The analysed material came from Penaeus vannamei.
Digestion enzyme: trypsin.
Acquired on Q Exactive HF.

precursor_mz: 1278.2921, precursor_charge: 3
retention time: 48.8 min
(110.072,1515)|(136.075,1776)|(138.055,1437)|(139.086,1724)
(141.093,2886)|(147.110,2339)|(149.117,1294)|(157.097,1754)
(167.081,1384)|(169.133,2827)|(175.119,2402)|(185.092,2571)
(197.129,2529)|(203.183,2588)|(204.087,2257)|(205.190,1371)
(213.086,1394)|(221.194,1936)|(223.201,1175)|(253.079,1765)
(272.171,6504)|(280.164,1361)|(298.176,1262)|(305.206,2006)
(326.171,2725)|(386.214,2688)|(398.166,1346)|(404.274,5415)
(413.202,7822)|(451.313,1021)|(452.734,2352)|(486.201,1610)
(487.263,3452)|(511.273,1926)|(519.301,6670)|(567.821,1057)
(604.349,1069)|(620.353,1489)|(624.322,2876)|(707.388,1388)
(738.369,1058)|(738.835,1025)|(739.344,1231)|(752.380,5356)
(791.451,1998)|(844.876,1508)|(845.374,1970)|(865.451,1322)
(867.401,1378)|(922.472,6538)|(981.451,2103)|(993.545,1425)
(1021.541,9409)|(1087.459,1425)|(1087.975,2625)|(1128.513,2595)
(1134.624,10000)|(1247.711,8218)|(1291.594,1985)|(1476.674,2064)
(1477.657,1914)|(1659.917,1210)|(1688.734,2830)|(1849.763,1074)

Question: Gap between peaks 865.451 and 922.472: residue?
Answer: Measured gap 57.021 versus residue mass 57.021: a match to glycine (G).

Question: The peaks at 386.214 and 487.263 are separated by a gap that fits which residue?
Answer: Measured gap 101.049 versus residue mass 101.048: a match to threonine (T).

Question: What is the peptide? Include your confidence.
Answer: [iTRAQ8plex]-VDTSGTGVLLPSIDPVEC[Carbamidomethyl]PDGQYFNDQHTNPR, 0.99

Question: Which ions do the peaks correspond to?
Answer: 1134.624 b9+; 1021.541 b8+; 1247.711 b10+; 413.202 PSID internal; 519.301 b2+; 922.472 b7+; 272.171 y2+; 404.274 b1+; 752.380 y6+; 487.263 y4+; 624.322 y5+; 1688.734 y14+; 169.133 PV-CO internal; 326.171 IDP internal; 386.214 y3+; 1128.513 y9+; 185.092 PS internal; 197.129 PV internal; 175.119 y1+; 981.451 y8+; 1476.674 y12+; 1291.594 y10+; 845.374 y14++ isotope; 136.075 imm(Y); 157.097 GV internal; 486.201 PVEC[Carbamidomethyl] internal; 110.072 imm(H); 844.876 y14++; 620.353 b3+; 993.545 a8+; 1087.459 y18++; 213.086 DP internal; 707.388 b4+; 167.081 PS-H2O internal; 867.401 y7+; 280.164 LPS-H2O internal; 398.166 PDGQ internal; 865.451 b6+; 298.176 LPS internal; 1659.917 b14+; 738.835 y12++

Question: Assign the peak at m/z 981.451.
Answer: The signal at m/z 981.451 is annotated y8+: the last 8 residues (NDQHTNPR), charge 1+.

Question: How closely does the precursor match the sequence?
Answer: theoretical_mz=1278.2845; error=+5.9 ppm.